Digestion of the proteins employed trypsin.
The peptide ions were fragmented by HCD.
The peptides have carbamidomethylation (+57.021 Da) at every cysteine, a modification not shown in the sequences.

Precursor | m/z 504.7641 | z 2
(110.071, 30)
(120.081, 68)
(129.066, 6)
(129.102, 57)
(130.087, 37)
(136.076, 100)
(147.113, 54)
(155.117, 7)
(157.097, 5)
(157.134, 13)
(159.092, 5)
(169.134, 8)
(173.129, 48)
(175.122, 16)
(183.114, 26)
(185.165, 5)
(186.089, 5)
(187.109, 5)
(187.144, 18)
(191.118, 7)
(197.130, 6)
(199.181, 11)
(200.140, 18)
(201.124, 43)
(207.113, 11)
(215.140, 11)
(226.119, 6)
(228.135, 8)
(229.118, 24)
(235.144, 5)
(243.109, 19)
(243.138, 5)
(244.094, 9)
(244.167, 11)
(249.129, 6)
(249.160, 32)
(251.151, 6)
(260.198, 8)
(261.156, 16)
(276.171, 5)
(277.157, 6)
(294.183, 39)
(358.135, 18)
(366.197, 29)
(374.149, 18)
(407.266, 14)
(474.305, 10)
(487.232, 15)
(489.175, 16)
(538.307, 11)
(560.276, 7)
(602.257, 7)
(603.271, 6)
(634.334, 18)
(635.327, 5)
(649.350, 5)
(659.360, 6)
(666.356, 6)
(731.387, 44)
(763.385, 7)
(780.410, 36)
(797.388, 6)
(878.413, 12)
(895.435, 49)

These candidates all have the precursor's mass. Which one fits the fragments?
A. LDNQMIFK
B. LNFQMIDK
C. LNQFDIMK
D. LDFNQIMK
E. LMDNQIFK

A; LDNQMIFK. Counting the matched b and y ions gives 8 for A, 4 for B, 3 for C, 4 for D and 5 for E.

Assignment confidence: confident
Identified fragments: y1 at 147.113 | y2 at 294.183 | y3 at 407.266 | y4 at 538.307 | y6 at 780.410 | y7 at 895.435 | b2 at 229.118 | b5 at 602.257 | y1-H2O at 129.102 | y1-NH3 at 130.087 | y2-H2O at 276.171 | y2-NH3 at 277.157 | y6-NH3 at 763.385 | y7-NH3 at 878.413 | a2 at 201.124 | int. DNQ at 358.135 | int. NQM at 374.149 | int. NQMI at 487.232 | int. DNQM at 489.175 | Imm-F at 120.081